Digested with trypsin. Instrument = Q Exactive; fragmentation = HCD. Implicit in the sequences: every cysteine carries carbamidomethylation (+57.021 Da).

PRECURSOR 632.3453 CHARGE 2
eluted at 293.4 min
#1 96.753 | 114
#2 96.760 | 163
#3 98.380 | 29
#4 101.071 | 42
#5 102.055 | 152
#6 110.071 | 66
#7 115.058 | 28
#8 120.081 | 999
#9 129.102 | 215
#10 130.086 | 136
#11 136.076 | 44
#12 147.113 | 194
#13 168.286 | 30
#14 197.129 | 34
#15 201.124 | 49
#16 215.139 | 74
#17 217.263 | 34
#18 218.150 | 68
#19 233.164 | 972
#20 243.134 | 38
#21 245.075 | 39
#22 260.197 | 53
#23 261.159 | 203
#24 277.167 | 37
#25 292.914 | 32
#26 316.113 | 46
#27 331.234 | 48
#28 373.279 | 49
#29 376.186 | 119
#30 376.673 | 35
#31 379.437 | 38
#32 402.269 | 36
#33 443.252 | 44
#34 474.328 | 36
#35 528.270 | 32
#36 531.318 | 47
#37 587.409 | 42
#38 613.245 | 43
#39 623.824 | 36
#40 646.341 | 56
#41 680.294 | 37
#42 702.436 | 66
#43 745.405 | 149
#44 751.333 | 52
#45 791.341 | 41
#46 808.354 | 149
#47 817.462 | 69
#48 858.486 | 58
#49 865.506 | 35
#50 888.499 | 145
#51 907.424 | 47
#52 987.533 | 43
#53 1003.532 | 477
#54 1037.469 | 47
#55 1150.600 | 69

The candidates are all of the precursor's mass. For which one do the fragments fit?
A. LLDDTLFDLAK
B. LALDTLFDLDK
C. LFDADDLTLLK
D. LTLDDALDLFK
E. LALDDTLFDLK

C

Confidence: 99%
Peak labels: {"147.113": "y1", "260.197": "y2", "373.279": "y3", "474.328": "y4", "587.409": "y5", "702.436": "y6", "817.462": "y7", "888.499": "y8", "1003.532": "y9", "1150.600": "y10", "261.159": "b2", "376.186": "b3", "129.102": "y1-H2O", "130.086": "y1-NH3", "233.164": "a2", "623.824": "precursor-NH3++", "197.129": "int LT-H2O", "215.139": "int LT", "443.252": "int DLTL", "120.081": "immonium F"}
Likely interfering peptide: ELHDANAGVELVDEALAK [z=3] - y2 218.150, b2 243.134, y3 331.234, y4 402.269, y6 646.341, b6 680.294, y7 745.405, b7 751.333, b8 808.354, y8 858.486, b9 907.424, y9 987.533